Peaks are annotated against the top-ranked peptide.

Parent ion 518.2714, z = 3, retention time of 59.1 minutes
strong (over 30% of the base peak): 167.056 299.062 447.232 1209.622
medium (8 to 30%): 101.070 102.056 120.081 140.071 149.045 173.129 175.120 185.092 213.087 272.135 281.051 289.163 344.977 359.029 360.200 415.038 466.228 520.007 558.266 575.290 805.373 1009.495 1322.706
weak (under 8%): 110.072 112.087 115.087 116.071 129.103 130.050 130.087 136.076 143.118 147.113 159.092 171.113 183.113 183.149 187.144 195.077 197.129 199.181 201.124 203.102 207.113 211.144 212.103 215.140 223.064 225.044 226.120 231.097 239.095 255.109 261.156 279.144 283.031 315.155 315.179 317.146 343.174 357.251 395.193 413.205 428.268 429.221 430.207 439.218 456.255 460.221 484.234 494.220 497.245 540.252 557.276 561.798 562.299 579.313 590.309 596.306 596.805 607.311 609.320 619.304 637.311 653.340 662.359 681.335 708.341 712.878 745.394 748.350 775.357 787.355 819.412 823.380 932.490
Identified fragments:
101.070: Q immonium
102.056: a(1)
112.087: R-NH3 immonium
175.120: y(1)
203.102: a(2)
213.087: b(2)-H2O
231.097: b(2)
272.135: y(2)-NH3
279.144: y(5)-H2O^2+
289.163: y(2)
343.174: y(3)-NH3
360.200: y(3)
413.205: b(4)-H2O
429.221: y(4)-H2O
430.207: y(4)-NH3
447.232: y(4)
557.276: y(5)-H2O
558.266: y(5)-NH3
561.798: y(10)^2+
575.290: y(5)
596.306: y(11)-H2O^2+
596.805: y(11)-NH3^2+
653.340: y(12)-NH3^2+
745.394: y(7)
1009.495: y(9)
1209.622: y(11)
1322.706: y(12)
Peptide call: ETISLLEGLQSANR with a sodium ion in place of a proton (+21.982 Da); the site is not settled [strong]
Neutral mass: 1551.792 Da

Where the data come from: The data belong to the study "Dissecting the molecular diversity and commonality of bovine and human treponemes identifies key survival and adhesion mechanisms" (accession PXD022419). Conditions of this sample: material: cell pellet. Digestion protease: trypsin. Tandem mass spectra were obtained on Q Exactive.